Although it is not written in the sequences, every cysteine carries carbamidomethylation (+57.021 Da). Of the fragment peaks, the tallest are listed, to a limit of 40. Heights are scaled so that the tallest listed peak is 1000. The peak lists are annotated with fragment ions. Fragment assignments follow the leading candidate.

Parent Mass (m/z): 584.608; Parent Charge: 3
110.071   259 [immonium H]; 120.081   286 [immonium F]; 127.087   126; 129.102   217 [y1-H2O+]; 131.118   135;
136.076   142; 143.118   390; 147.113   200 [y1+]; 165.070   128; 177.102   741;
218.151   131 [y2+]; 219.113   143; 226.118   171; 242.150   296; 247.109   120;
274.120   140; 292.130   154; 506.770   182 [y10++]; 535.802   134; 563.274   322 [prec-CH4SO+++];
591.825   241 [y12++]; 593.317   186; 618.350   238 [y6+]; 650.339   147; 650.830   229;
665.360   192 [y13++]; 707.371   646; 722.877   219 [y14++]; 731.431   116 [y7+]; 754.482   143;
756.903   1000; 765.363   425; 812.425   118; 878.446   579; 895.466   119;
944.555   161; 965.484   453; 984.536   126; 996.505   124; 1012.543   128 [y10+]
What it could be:
- M[Oxidation]CDFGISGHLVDSVAK	confident
PTMs: oxidation on M1
Molecular formula: C74H118N20O25S2
Matched intensity: 27%
Backbone bonds with an ion: 8 of 15
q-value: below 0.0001
Neutral mass: 1750.802 Da

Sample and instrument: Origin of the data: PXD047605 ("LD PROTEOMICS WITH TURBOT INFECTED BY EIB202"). Sample source (organism): Scophthalmus maximus. Conditions of this sample: material: liver lipid droplets; time: 48 hours post-injection; treatment: PBS injection (control). Protease used: trypsin. Instrument = Q Exactive HF; fragmentation = HCD.